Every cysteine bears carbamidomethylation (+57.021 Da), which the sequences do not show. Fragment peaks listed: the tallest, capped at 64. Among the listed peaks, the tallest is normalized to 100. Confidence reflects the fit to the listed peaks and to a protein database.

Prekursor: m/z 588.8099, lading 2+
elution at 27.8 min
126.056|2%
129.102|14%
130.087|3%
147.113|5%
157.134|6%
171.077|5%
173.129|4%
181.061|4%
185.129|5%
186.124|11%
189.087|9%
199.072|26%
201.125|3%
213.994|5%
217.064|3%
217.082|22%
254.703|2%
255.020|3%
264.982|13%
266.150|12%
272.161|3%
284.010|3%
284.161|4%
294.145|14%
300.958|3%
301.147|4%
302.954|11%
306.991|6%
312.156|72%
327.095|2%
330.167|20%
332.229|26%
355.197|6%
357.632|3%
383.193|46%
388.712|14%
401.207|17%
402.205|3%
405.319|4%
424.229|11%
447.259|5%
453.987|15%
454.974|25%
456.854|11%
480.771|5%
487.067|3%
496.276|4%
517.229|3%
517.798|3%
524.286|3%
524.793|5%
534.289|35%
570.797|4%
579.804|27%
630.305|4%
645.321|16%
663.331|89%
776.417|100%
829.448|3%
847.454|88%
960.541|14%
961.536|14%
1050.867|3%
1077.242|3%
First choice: Q[+0.9840]SLAIESDGKK 99%
Modified residues: deamidation on Q1
Monoisotopic mass: 1175.6034 Da
Backbone bonds with an ion: 9 of 10
From protein: Phosphatidylcholine transfer protein (PCTP, Q9UKL6)
Residues whose order the peaks leave open: G9-K10
Identified fragments:
* 776.42 = y7
* 663.33 = y6
* 847.45 = y8
* 312.16 = b3-H2O
* 383.19 = b4-H2O
* 534.29 = y5
* 579.80 = parent-H2O++
* 199.07 = b2-H2O
* 332.23 = y3
* 217.08 = b2
* 330.17 = b3
* 401.21 = b4
* 645.32 = y6-H2O
* 388.71 = y7++
* 961.54 = y9 isotope
* 960.54 = y9
* 129.10 = y1-H2O
* 186.12 = int GK
* 424.23 = y8++
* 189.09 = a2
* 157.13 = int LA-CO
* 447.26 = y4
* 147.11 = y1
* 185.13 = int LA
* 480.77 = y9++
* 173.13 = int SL-CO
* 496.28 = b5-H2O
* 272.16 = int SLA
* 829.45 = y8-H2O
* 201.13 = int SL
* 524.29 = y10++
* 130.09 = y1-NH3

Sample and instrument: Source species: Homo sapiens. Digestion protease: trypsin. The data were collected using HCD fragmentation.